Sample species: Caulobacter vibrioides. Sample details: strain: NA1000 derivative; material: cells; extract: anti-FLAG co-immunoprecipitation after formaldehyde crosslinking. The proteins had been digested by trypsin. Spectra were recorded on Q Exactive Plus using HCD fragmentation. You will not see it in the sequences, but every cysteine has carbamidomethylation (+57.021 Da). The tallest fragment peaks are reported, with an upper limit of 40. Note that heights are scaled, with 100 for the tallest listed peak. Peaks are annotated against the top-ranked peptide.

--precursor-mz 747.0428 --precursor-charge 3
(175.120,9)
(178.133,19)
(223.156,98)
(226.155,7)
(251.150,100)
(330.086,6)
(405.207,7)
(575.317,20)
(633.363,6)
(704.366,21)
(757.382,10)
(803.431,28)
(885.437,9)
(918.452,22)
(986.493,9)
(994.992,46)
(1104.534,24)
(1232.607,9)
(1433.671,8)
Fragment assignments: y1 +R (175.120), y3 +TE (405.207), y5 +GL (575.317), y6 +E (704.366), y7 +V (803.431), y8 +D (918.452), y9 +W (1104.534), y10 +Q (1232.607), y17++ (994.992), b2 +HL (251.150), y17-NH3++ (986.493), a2 (223.156), internal PK (226.155)
Hits:
1. HLPPKAYAEQWDVEGLTER: 0.99
PTMs: none; Formula: C101H151N27O31; Calculated monoisotopic mass: 2238.1069 Da; Precursor mass error: -0.2 ppm; Protein: Protein translocase subunit SecA (secA, B8H392); Position in protein: 703-721; Protein's organism: Caulobacter vibrioides; Order not shown by the fragments: H1-L2, P3-E9, G15-L16, T17-E18